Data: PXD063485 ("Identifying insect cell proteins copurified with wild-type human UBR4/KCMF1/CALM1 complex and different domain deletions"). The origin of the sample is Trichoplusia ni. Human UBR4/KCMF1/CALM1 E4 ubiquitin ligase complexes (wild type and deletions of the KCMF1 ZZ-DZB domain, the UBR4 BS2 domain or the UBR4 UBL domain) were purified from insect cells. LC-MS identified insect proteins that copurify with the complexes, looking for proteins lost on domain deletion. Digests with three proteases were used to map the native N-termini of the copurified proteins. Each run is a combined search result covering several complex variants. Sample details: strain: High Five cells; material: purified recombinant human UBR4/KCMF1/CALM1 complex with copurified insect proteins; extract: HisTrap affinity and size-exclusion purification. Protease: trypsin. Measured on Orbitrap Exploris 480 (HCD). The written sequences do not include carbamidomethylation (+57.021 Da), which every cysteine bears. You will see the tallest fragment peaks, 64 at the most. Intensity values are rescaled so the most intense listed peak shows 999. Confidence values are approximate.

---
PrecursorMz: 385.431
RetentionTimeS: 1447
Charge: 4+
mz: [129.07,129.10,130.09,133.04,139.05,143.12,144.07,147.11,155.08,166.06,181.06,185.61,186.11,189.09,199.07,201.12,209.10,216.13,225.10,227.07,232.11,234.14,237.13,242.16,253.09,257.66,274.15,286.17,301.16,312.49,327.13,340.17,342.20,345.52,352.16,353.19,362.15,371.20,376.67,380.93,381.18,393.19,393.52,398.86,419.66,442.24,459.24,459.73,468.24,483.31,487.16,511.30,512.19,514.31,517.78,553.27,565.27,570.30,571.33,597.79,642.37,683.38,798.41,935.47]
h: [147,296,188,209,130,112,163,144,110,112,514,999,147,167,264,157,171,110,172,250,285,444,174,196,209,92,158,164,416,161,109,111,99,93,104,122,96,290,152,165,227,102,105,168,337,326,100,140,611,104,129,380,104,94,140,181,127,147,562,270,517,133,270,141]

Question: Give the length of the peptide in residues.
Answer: 13 residues in total.

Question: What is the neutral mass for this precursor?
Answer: Mass (neutral) 1537.695 Da, computed as (m/z − 1.00728) × 4.

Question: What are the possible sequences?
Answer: QDTCVHDLQAHSK (confident, 99%)

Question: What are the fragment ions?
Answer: 147.11 [y1]; 234.14 [y2]; 371.20 [y3]; 186.11 [y3(2+)]; 442.24 [y4]; 570.30 [y5]; 683.38 [y6]; 342.20 [y6(2+)]; 798.41 [y7]; 935.47 [y8]; 468.24 [y8(2+)]; 312.49 [y8(3+)]; 517.78 [y9(2+)]; 345.52 [y9(3+)]; 597.79 [y10(2+)]; 398.86 [y10(3+)]; 129.10 [y1-H2O]; 130.09 [y1-NH3]; 216.13 [y2-H2O]; 353.19 [y3-H2O]; 553.27 [y5-NH3]; 459.24 [y8-H2O(2+)]; 459.73 [y8-NH3(2+)]; 227.07 [b2-NH3]; 327.13 [b3-H2O]; 487.16 [b4-H2O]; 362.15 [b6-H2O(2+)]; 419.66 [b7-H2O(2+)]; 380.93 [precursor-H2O(4+)]; 209.10 [int. AH]; 225.10 [int. HS]; 237.13 [int. VH]; 253.09 [int. HD]; 352.16 [int. VHD]; 512.19 [int. CVHD]; 133.04 [imm C(cam)]; 381.18 [precursor-H2O(4+)+i]

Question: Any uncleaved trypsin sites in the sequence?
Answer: Zero missed sites.

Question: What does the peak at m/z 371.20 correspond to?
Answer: The peak at m/z 371.20 comes from y3, that is, the last 3 residues (HSK), charge 1+.

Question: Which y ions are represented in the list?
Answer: y1, y2, y3, y4, y5, y6, y7, y8, y9 and y10.

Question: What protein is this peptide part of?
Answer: F-box-like/WD repeat-containing protein TBL1XR1 (LOC113492719, A0A7E5VCX7), residues 371 to 383.